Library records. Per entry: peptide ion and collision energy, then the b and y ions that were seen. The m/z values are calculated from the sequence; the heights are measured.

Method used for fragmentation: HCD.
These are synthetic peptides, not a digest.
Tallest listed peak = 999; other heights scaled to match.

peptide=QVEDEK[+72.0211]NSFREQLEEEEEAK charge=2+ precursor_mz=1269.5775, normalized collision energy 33
147.113(682) (y1); 218.150(999) (y2); 228.134(558) (b2); 347.193(526) (y3); 357.177(207) (b3)
476.235(656) (y4); 605.278(479) (y5); 734.320(302) (y6); 863.363(222) (y7); 969.458(159) (y15^2+)
976.447(191) (y8); 1033.979(437) (y16^2+); 1104.505(208) (y9); 1156.014(202) (y18^2+); 1389.649(262) (y11)
1434.650(290) (b11)

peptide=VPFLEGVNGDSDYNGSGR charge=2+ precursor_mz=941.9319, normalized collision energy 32
175.119(797) (y1); 197.128(836) (b2); 232.140(199) (y2); 344.197(371) (b3); 376.194(164) (y4)
457.281(253) (b4); 490.237(59) (y5); 514.207(19) (y10^2+); 643.345(999) (b6); 649.274(194) (y13^2+)
653.300(491) (y6); 713.795(50) (y14^2+); 742.413(354) (b7); 770.337(170) (y15^2+); 855.359(422) (y8)
856.456(87) (b8); 892.398(118) (y17^2+); 1027.408(116) (y10); 1141.450(615) (y11); 1240.519(175) (y12)
1297.540(652) (y13); 1426.583(18) (y14); 1539.667(139) (y15); 1686.735(55) (y16)

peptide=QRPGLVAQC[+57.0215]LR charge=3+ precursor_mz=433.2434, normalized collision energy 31
175.119(495) (y1); 220.124(11) (b4^2+); 224.620(10) (y3^2+); 276.666(151) (b5^2+); 285.167(170) (b2)
288.203(119) (y2); 288.650(19) (y4^2+); 324.168(43) (y5^2+); 326.200(86) (b6^2+); 361.719(17) (b7^2+)
373.703(31) (y6^2+); 425.748(21) (b8^2+); 439.241(189) (b4); 448.234(336) (y3); 552.325(999) (b5)
562.306(27) (b10^2+); 576.292(562) (y4); 647.329(819) (y5); 651.394(256) (b6); 746.398(80) (y6)
850.489(18) (b8); 916.503(2) (y8)

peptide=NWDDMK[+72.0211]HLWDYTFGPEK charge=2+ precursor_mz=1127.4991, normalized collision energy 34
147.113(162) (y1); 276.155(149) (y2); 301.130(364) (b2); 373.208(546) (y3); 430.230(999) (y4)
531.183(443) (b4); 577.298(486) (y5); 678.346(298) (y6); 841.409(358) (y7); 956.436(182) (y8)
999.399(150) (b7); 1142.515(315) (y9); 1255.599(311) (y10); 1392.658(300) (y11)

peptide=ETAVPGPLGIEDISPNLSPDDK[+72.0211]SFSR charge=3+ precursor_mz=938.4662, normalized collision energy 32
175.119(396) (y1); 262.151(181) (y2); 302.135(901) (b3); 401.203(201) (b4); 409.219(47) (y3)
496.251(281) (y4); 512.241(366) (y8^2+); 696.367(39) (y5); 717.847(639) (y12^2+); 811.394(281) (y6)
875.418(29) (y15^2+); 926.421(210) (y7); 939.939(34) (y16^2+); 1023.474(999) (y8); 1110.506(243) (y9)
1179.589(35) (b12); 1207.098(132) (y22^2+); 1292.673(121) (b13); 1337.633(22) (y11); 1342.674(147) (y25^2+)
1434.686(70) (y12); 1521.718(28) (y13); 1703.885(34) (b17)

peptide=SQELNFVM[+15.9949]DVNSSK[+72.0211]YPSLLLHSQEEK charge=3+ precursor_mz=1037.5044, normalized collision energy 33
147.113(315) (y1); 216.098(536) (b2); 345.140(478) (b3); 620.289(129) (y5); 640.846(217) (y11^2+)
719.336(109) (b6); 757.348(381) (y6); 966.489(394) (y16^2+); 983.516(172) (y8); 1016.023(145) (y17^2+)
1196.589(164) (y20^2+); 1280.684(999) (y11); 1443.748(373) (y12)